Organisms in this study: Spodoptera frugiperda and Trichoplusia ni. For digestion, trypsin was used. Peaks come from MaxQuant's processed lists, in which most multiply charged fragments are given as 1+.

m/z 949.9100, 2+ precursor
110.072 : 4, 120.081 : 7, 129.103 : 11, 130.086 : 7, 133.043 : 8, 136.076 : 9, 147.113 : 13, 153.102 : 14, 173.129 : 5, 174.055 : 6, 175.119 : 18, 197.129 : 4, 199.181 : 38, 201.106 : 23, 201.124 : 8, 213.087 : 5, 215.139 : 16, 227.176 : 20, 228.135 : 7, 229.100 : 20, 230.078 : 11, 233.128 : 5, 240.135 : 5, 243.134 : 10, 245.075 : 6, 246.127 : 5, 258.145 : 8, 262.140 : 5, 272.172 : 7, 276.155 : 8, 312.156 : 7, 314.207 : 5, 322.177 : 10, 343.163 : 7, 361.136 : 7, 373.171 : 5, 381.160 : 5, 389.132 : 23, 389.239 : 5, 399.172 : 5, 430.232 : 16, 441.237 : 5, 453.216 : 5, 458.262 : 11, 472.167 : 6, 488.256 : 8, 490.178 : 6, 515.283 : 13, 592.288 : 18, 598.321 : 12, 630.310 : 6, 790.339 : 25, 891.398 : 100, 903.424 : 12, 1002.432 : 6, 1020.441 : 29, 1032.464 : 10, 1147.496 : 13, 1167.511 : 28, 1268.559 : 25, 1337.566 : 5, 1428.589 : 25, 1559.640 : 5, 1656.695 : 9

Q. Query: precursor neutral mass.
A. 1897.805 Da, obtained as 2 × (m/z − 1.00728).

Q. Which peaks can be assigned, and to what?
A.
mz,ion
175.119,y1 +R
592.288,y5
891.398,y8 +PSD
1020.441,y9 +E
1167.511,y10 +F
1268.559,y11 +T
1428.589,y12 +C(cam)
1559.640,y13 +M
1656.695,y14 +P
243.134,b2 +EL
1002.432,y9-18
322.177,b3-18
453.216,b4-18
215.139,a2
240.135,int. SAV-18
258.145,int. SAV
389.132,int. PMC(cam)
490.178,int. PMC(cam)T
120.081,Imm-F
133.043,Imm-C(cam)

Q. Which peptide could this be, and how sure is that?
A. ELPMC(cam)TFEPSDC(cam)SAVR, confident, 99%

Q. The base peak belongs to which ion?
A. Ion: y8. m/z: 891.398. Corresponds to the last 8 residues (PSDCSAVR), charge 1+.

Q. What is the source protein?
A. CWF19-like protein 1 (LOC118266461, A0A2H1WV96, Spodoptera frugiperda), residues 120 to 135.